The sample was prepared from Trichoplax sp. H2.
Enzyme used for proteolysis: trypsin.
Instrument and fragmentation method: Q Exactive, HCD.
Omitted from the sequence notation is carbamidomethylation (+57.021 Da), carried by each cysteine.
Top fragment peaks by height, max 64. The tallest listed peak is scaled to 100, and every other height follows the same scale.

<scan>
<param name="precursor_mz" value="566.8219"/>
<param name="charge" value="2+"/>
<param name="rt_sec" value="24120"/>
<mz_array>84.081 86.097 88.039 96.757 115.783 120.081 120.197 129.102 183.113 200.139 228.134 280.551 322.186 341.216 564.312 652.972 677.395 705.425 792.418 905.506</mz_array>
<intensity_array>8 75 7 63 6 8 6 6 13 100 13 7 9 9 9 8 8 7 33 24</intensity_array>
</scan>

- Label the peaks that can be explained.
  {"y2+ +FR": 322.186, "y4+ +IE": 564.312, "y5+ +L": 677.395, "y6+ +D": 792.418, "y7+ +L": 905.506, "b2+ +NL": 228.134, "b3+ +L": 341.216, "a2+": 200.139, "immonium L/I": 86.097, "immonium D": 88.039, "immonium F": 120.081}

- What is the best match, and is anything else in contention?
  NLLDLIEFR, almost certain

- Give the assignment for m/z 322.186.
  m/z 322.186 corresponds to y2+, i.e. the last 2 residues (FR), charge 1+.

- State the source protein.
  V-type proton ATPase subunit a (TRIADDRAFT_63670, B3RPM2, Trichoplax adhaerens), residues 121 to 129.

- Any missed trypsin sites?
  No site was missed.

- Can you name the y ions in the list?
  y2, y4, y5, y6 and y7.